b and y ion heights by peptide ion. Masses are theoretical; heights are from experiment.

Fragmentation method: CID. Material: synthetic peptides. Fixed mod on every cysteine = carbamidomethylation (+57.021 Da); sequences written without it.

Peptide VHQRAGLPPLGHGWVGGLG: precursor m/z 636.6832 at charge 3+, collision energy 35
237.135=2 "b(2)" | 303.166=1 "y(4)" |
381.722=8 "b(7)²⁺" | 402.235=2 "y(5)" |
430.248=6 "b(8)²⁺" | 478.775=1 "b(9)²⁺" |
535.317=4 "b(10)²⁺" | 563.828=2 "b(11)²⁺" |
573.806=67 "y(12)²⁺" | 588.314=2 "y(6)" |
592.331=2 "b(5)" | 660.868=1 "b(13)²⁺" |
753.907=6 "b(14)²⁺" | 762.437=20 "b(7)" |
772.428=2 "y(16)²⁺" | 803.442=26 "b(15)²⁺" |
831.952=13 "b(16)²⁺" | 836.458=7 "y(17)²⁺" |
839.416=3 "y(9)" | 859.490=1 "b(8)" |
860.463=100 "b(17)²⁺" | 917.005=5 "b(18)²⁺" |
1049.553=4 "y(11)" | 1146.605=2 "y(12)"

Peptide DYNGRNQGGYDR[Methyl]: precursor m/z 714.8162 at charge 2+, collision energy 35
481.707=1 "b(9)²⁺" | 518.750=2 "y(9)²⁺" |
524.246=2 "y(4)" | 575.771=3 "y(10)²⁺" |
581.268=6 "y(5)" | 606.263=3 "b(5)" |
657.303=100 "y(11)²⁺" | 823.369=6 "y(7)" |
848.365=2 "b(7)" | 905.386=1 "b(8)" |
962.407=2 "b(9)" | 1125.471=6 "b(10)" |
1240.498=25 "b(11)"

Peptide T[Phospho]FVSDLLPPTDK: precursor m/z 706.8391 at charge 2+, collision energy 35
262.140=1 "y(2)" | 329.090=2 "b(2)" |
428.158=6 "b(3)" | 460.240=2 "y(4)" |
515.190=1 "b(4)" | 542.798=1 "y(10)²⁺" |
557.293=100 "y(5)" | 670.377=10 "y(6)" |
743.301=3 "b(6)" | 783.461=3 "y(7)" |
856.385=26 "b(7)" | 898.488=3 "y(8)" |
985.520=11 "y(9)" | 1084.589=2 "y(10)"

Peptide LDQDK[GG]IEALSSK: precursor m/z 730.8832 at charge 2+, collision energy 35
234.145=2 "y(2)" | 317.674=17 "y(6)²⁺" |
321.177=11 "y(3)" | 357.177=3 "b(3)" |
374.216=2 "y(7)²⁺" | 414.217=100 "b(6)²⁺" |
434.261=7 "y(4)" | 472.204=5 "b(4)" |
495.285=3 "y(8)²⁺" | 505.298=19 "y(5)" |
514.256=13 "b(8)²⁺" | 552.798=3 "y(9)²⁺" |
570.798=1 "b(9)²⁺" | 614.314=3 "b(10)²⁺" |
616.828=13 "y(10)²⁺" | 634.341=19 "y(6)" |
674.341=19 "y(11)²⁺" | 714.342=9 "b(5)" |
747.425=18 "y(7)" | 827.426=10 "b(6)" |
956.468=7 "b(7)" | 989.563=8 "y(8)" |
1027.505=6 "b(8)" | 1104.589=9 "y(9)" |
1140.589=11 "b(9)" | 1227.622=2 "b(10)" |
1232.648=1 "y(10)" | 1314.654=3 "b(11)"

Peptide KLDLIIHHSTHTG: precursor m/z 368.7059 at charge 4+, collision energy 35
177.087=2 "y(2)" | 251.616=6 "y(5)²⁺" |
278.513=4 "b(7)³⁺" | 292.194=2 "b(5)²⁺" |
297.147=6 "y(8)³⁺" | 320.146=1 "y(6)²⁺" |
324.199=2 "b(8)³⁺" | 334.842=5 "y(9)³⁺" |
353.210=1 "b(9)³⁺" | 357.213=8 "b(3)" |
388.675=13 "y(7)²⁺" | 417.266=2 "b(7)²⁺" |
432.579=4 "b(11)³⁺" | 445.217=100 "y(8)²⁺" |
448.574=5 "y(12)³⁺" | 470.297=28 "b(4)" |
502.226=12 "y(5)" | 558.301=1 "y(10)²⁺" |
583.381=4 "b(5)" | 639.284=4 "y(6)"

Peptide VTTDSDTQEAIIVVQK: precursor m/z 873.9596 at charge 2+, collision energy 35
275.171=10 "y(2)" | 302.171=1 "b(3)" |
374.240=67 "y(3)" | 417.198=6 "b(4)" |
473.308=98 "y(4)" | 504.230=4 "b(5)" |
586.392=100 "y(5)" | 619.257=9 "b(6)" |
665.864=3 "y(12)²⁺" | 699.476=36 "y(6)" |
720.305=9 "b(7)" | 770.513=42 "y(7)" |
773.902=46 "y(14)²⁺" | 824.425=8 "y(15)²⁺" |
848.363=21 "b(8)" | 899.556=41 "y(8)" |
977.406=16 "b(9)" | 1027.615=33 "y(9)" |
1048.443=18 "b(10)" | 1128.662=33 "y(10)" |
1161.527=54 "b(11)" | 1243.689=28 "y(11)" |
1274.611=70 "b(12)" | 1330.721=27 "y(12)" |
1373.679=72 "b(13)" | 1445.748=13 "y(13)" |
1472.748=28 "b(14)" | 1546.796=7 "y(14)" |
1600.807=9 "b(15)"

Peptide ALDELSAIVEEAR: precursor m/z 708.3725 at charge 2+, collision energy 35
246.156=9 "y(2)" | 300.155=6 "b(3)" |
358.701=2 "y(6)²⁺" | 375.199=18 "y(3)" |
429.198=13 "b(4)" | 494.277=1 "y(9)²⁺" |
504.241=66 "y(4)" | 542.282=26 "b(5)" |
603.310=84 "y(5)" | 616.312=5 "y(11)²⁺" |
629.314=20 "b(6)" | 672.854=5 "y(12)²⁺" |
700.351=10 "b(7)" | 716.394=57 "y(6)" |
787.431=42 "y(7)" | 813.435=45 "b(8)" |
874.463=100 "y(8)" | 912.504=40 "b(9)" |
987.547=22 "y(9)" | 1041.546=13 "b(10)" |
1116.589=7 "y(10)" | 1170.589=8 "b(11)" |
1231.616=11 "y(11)" | 1241.626=6 "b(12)"

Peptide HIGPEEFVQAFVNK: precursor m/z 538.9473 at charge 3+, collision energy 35
261.156=10 "y(2)" | 289.668=1 "y(5)²⁺" |
332.158=2 "b(6)²⁺" | 353.698=10 "y(6)²⁺" |
360.224=12 "y(3)" | 403.232=13 "y(7)²⁺" |
405.693=28 "b(7)²⁺" | 455.227=100 "b(8)²⁺" |
476.766=6 "y(8)²⁺" | 507.293=34 "y(4)" |
519.256=33 "b(9)²⁺" | 554.775=48 "b(10)²⁺" |
578.330=34 "y(5)" | 628.309=26 "b(11)²⁺" |
663.310=17 "b(6)" | 677.843=43 "b(12)²⁺" |
706.388=58 "y(6)" | 734.865=16 "b(13)²⁺" |
805.457=6 "y(7)" | 810.378=32 "b(7)" |
909.446=11 "b(8)" | 952.525=2 "y(8)" |
1037.505=1 "b(9)" | 1108.542=1 "b(10)"

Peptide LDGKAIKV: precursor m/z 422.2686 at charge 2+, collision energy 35
229.118=40 "b(2)" | 246.181=15 "y(2)" |
299.682=3 "b(6)²⁺" | 308.213=100 "y(6)²⁺" |
359.265=5 "y(3)" | 363.729=46 "b(7)²⁺" |
365.727=27 "y(7)²⁺" | 414.235=96 "b(4)" |
430.302=13 "y(4)" | 485.272=6 "b(5)" |
558.397=2 "y(5)" | 598.356=39 "b(6)" |
615.419=56 "y(6)" | 726.451=19 "b(7)" |
730.446=15 "y(7)"

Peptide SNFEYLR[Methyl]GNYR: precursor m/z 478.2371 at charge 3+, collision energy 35
202.082=11 "b(2)" | 340.185=5 "y(5)²⁺" |
349.151=3 "b(3)" | 396.727=10 "y(6)²⁺" |
462.732=3 "b(7)²⁺" | 509.247=4 "y(4)" |
542.780=27 "y(8)²⁺" | 616.315=100 "y(9)²⁺" |
673.336=2 "y(10)²⁺"